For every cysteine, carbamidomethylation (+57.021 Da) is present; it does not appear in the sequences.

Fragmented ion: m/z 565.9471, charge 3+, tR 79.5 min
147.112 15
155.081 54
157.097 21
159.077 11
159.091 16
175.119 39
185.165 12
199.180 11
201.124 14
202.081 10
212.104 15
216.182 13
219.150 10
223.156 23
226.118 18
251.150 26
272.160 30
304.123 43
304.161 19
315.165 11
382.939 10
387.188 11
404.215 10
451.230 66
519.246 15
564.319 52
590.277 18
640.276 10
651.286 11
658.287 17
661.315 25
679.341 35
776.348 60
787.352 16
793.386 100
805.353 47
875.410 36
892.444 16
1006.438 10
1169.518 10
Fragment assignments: 147.112 y1 | 157.097 b2 | 226.118 b3-H2O | 272.160 SAI internal | 315.165 b4 | 387.188 y3-NH3 | 404.215 y3 | 519.246 y4 | 590.277 y5 | 661.315 y6 | 776.348 y7 | 875.410 y8 | 1006.438 y9 | 1169.518 y10
Assignment: GVSAIVYMVDAADQEK, near certain
Modifications: none
Chemical formula: C73H118N18O26S
Theoretical neutral mass: 1694.8185 Da
Error: +0.5 ppm
Intensity explained: 29%
Bond coverage: 11 of 15
Source protein: ADP ribosylation factor like GTPase 8A (ARL8A, A0A3Q1MCZ8)
Taxon: Bos taurus
Measured neutral mass: 1694.819 Da
Order taken from the database: G1-V2, S3-A4, I5-V6, Q14-E15

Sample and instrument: organism=Bos taurus. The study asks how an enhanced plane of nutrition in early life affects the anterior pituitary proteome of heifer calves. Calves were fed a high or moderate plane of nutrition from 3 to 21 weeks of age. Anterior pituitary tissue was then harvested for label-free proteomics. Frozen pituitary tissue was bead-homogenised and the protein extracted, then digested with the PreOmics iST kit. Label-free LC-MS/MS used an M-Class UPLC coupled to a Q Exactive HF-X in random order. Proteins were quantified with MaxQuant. The sample: material: anterior pituitary; time: 21 weeks of age. Digestion protease: trypsin. Fragmented using HCD.